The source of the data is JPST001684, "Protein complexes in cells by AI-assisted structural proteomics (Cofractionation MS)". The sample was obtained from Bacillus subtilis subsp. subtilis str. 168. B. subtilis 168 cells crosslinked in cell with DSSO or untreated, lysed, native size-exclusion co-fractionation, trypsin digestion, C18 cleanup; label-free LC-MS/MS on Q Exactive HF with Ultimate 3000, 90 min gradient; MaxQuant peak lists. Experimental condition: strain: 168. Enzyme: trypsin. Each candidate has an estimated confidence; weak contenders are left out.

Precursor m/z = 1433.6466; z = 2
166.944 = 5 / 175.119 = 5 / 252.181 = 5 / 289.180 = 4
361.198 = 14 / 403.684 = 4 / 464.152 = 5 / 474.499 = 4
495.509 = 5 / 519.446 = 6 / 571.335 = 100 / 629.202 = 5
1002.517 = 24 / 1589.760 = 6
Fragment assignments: 175.12 = y1, 361.20 = y2, 571.34 = y4, 1002.52 = y8, 629.20 = b6-NH3
Sequences that fit: {"EGSENEFEEVQEEQTVNSMVPIWR": "about even, 60%"}
Observed mass: 2865.279 Da